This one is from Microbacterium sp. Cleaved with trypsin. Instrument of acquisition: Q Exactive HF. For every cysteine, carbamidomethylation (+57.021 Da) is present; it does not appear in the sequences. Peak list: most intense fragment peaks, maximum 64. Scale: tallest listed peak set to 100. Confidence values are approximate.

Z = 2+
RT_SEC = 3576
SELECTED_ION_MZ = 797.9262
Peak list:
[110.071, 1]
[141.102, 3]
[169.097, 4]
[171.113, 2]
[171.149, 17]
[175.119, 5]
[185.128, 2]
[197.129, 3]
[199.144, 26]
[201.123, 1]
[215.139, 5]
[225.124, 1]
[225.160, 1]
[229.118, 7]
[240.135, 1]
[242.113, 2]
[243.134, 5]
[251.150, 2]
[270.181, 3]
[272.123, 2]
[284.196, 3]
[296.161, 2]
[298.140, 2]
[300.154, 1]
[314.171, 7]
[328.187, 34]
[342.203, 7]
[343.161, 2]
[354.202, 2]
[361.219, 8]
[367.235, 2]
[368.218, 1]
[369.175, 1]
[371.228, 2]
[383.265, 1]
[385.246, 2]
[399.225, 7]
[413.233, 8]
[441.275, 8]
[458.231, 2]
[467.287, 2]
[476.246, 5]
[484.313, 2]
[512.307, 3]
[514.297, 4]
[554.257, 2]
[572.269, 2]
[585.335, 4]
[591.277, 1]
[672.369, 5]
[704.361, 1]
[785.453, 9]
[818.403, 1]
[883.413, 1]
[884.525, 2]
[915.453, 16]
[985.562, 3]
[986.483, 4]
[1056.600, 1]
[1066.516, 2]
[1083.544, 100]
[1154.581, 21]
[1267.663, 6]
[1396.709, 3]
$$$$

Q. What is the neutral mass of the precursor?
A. The m/z less the proton mass (1.00728), all multiplied by 2, is 1593.838 Da.

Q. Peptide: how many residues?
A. A total of 15 residues.

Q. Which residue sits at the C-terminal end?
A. Arginine [R].

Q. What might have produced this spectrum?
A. VVEIAPAPNLDDSVR (0.99)

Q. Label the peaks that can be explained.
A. {"y1+": 175.119, "y3+": 361.219, "y4+": 476.246, "y5+": 591.277, "y6+": 704.361, "y7+": 818.403, "y8+": 915.453, "y8++": 458.231, "y9+": 986.483, "y10+": 1083.544, "y11+": 1154.581, "y12+": 1267.663, "y13+": 1396.709, "b2+": 199.144, "b3+": 328.187, "b4+": 441.275, "b5+": 512.307, "y10-NH3+": 1066.516, "a2+": 171.149, "a5+": 484.313, "AP-CO internal": 141.102, "AP internal": 169.097, "IA internal": 185.128, "VE-CO internal": 201.123, "EI-CO internal": 215.139, "EI-H2O internal": 225.124, "VE internal": 229.118, "APA internal": 240.135, "EI internal": 243.134, "EIA-H2O internal": 296.161, "EIA internal": 314.171, "VEI internal": 342.203, "NLD internal": 343.161}

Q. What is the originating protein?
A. Pyruvate carboxylase (MLI01_11040, A0A4Y4B617, Microbacterium maritypicum), residues 238 to 252 (other genes whose proteins hold it: 3).

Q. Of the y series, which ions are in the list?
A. y1, y3, y4, y5, y6, y7, y8, y9, y10, y11, y12 and y13.